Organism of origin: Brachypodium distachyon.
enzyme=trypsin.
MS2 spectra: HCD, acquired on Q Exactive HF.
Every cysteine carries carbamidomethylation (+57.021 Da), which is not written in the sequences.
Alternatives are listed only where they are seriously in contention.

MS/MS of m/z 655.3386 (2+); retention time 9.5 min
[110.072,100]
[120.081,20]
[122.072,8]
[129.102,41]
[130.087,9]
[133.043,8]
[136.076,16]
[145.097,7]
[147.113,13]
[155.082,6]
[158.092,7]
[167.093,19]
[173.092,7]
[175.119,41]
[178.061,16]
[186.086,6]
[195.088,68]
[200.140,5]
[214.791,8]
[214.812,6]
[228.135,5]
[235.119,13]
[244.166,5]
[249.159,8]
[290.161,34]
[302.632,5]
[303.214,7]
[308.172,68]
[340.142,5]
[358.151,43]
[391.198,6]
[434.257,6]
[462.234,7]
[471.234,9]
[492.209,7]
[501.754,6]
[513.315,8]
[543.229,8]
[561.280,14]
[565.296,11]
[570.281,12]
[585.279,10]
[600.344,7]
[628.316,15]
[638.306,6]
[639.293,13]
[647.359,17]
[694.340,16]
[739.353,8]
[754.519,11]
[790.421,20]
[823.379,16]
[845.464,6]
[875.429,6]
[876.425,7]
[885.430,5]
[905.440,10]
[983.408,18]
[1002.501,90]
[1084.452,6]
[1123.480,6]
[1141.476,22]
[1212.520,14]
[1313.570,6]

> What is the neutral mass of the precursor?
1308.663 Da = 2 × (m/z − 1.00728).

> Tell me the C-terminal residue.
Arginine, written R.

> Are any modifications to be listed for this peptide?
Yes, record oxidation to kynurenine on W6.

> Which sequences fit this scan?
AVHPDW(kyn)SPAAVR
Reliability: 0.90

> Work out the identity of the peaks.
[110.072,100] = H immonium
[120.081,20] = n/a
[122.072,8] = n/a
[129.102,41] = n/a
[130.087,9] = n/a
[133.043,8] = n/a
[136.076,16] = n/a
[145.097,7] = n/a
[147.113,13] = n/a
[155.082,6] = n/a
[158.092,7] = y1-NH3
[167.093,19] = n/a
[173.092,7] = n/a
[175.119,41] = y1
[178.061,16] = n/a
[186.086,6] = n/a
[195.088,68] = n/a
[200.140,5] = n/a
[214.791,8] = n/a
[214.812,6] = n/a
[228.135,5] = n/a
[235.119,13] = internal HP
[244.166,5] = n/a
[249.159,8] = n/a
[290.161,34] = b3-H2O
[302.632,5] = n/a
[303.214,7] = n/a
[308.172,68] = b3
[340.142,5] = n/a
[358.151,43] = n/a
[391.198,6] = n/a
[434.257,6] = n/a
[462.234,7] = n/a
[471.234,9] = n/a
[492.209,7] = n/a
[501.754,6] = y9++
[513.315,8] = y5
[543.229,8] = n/a
[561.280,14] = y10-H2O++
[565.296,11] = n/a
[570.281,12] = y10++
[585.279,10] = n/a
[600.344,7] = y6
[628.316,15] = n/a
[638.306,6] = n/a
[639.293,13] = n/a
[647.359,17] = n/a
[694.340,16] = n/a
[739.353,8] = n/a
[754.519,11] = n/a
[790.421,20] = y7
[823.379,16] = n/a
[845.464,6] = n/a
[875.429,6] = n/a
[876.425,7] = n/a
[885.430,5] = n/a
[905.440,10] = y8
[983.408,18] = n/a
[1002.501,90] = y9
[1084.452,6] = n/a
[1123.480,6] = n/a
[1141.476,22] = n/a
[1212.520,14] = n/a
[1313.570,6] = n/a

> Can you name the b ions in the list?
b3.

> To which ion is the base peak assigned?
Ion H immonium is the peak at m/z 110.072: the immonium ion of histidine.

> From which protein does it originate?
Subtilisin-like protease (LOC100823367, A0A2K2DA75), residues 571 to 582.